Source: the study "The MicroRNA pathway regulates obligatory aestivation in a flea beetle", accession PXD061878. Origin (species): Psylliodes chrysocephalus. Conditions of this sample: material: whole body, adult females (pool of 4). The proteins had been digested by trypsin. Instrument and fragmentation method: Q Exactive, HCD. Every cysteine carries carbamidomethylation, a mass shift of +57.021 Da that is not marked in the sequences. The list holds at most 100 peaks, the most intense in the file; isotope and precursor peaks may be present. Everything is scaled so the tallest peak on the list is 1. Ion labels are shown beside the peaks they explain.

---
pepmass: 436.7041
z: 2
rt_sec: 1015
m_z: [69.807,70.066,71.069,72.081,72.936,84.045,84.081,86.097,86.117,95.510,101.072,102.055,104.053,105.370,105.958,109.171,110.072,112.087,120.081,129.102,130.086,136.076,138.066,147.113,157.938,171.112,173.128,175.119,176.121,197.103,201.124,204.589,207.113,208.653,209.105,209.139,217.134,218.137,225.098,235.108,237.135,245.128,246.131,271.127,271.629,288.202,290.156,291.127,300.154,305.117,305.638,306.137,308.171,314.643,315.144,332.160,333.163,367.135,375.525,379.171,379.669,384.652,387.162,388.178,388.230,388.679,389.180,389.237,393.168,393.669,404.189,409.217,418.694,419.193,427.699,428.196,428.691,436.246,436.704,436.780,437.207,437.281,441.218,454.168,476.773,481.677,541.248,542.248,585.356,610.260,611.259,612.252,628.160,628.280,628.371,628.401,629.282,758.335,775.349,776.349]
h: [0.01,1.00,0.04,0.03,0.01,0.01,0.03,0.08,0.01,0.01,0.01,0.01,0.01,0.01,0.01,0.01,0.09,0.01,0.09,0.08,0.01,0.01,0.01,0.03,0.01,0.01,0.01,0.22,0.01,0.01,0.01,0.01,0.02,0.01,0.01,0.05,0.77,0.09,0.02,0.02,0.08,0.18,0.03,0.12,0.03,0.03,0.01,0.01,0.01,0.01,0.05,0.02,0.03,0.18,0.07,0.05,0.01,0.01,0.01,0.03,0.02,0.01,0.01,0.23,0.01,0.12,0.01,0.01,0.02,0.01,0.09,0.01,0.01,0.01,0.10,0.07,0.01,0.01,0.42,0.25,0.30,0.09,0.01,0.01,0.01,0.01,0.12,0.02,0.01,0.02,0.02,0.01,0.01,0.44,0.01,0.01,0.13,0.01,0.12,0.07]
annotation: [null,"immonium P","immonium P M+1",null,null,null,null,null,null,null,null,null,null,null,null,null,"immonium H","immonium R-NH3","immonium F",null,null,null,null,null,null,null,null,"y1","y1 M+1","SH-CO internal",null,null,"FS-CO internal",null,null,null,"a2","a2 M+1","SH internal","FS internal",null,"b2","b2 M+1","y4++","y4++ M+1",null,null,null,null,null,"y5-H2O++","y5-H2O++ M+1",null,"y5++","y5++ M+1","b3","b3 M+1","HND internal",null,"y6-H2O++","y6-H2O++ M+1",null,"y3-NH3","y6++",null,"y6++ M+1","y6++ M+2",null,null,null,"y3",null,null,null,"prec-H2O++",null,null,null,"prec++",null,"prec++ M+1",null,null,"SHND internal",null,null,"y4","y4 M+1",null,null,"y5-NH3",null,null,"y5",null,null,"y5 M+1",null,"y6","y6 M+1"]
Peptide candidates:
* PFSHNDR - 0.95
Mods: none
Mass error: -0.0 ppm
Intensity explained: 81%
Bond coverage: 5 of 6
Source protein: arginine kinase (PSYICH_LOCUS4145, A0A9P0CNS8)
Position in protein: 258-264
Measured neutral mass: 871.394 Da
Termini: one end was not made by the enzyme